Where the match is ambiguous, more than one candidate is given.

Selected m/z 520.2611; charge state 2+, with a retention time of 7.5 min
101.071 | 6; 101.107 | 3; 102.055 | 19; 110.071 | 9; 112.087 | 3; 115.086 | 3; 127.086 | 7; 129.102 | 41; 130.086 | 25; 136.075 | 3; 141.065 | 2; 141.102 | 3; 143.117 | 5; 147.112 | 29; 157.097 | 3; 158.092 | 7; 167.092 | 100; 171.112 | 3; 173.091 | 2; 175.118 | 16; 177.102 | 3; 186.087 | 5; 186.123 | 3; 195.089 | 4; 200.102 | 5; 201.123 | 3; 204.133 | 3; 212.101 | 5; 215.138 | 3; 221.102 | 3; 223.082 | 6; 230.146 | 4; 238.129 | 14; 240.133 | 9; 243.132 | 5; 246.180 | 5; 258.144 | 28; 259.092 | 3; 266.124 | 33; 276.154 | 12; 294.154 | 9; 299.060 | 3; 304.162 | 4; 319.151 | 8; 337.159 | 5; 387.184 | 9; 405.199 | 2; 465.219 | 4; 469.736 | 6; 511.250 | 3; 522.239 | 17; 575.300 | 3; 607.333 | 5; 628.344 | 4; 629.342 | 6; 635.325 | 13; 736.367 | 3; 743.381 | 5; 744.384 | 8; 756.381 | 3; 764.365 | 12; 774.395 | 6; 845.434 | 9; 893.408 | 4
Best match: H[+57.0215]AAQGLEEK
Conf.: fair
Other contenders: [+57.0215]-HAAQGLEEK, speculative
The site of the modification is ambiguous.
Precursor neutral mass: 1038.508 Da
Ions assigned, assuming the first: 147.112 [y1] | 276.154 [y2] | 405.199 [y3] | 575.300 [y5] | 774.395 [y7] | 845.434 [y8] | 266.124 [b2] | 337.159 [b3] | 465.219 [b4] | 522.239 [b5] | 635.325 [b6] | 764.365 [b7] | 893.408 [b8] | 129.102 [y1-H2O] | 130.086 [y1-NH3] | 258.144 [y2-H2O] | 387.184 [y3-H2O] | 756.381 [y7-H2O] | 319.151 [b3-H2O] | 167.092 [a1] | 238.129 [a2] | 607.333 [a6] | 736.367 [a7] | 511.250 [precursor-H2O++] | 143.117 [internal GL-CO] | 158.092 [internal QG-CO] | 171.112 [internal GL] | 186.087 [internal QG] | 200.102 [internal AQ] | 215.138 [internal LE-CO] | 243.132 [internal LE] | 259.092 [internal EE] | 101.071 [immonium Q] | 101.107 [immonium K] | 102.055 [immonium E] | 110.071 [immonium H]

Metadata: Protease used: trypsin. The mass spectrometer used was Q Exactive HF, with HCD as the fragmentation method.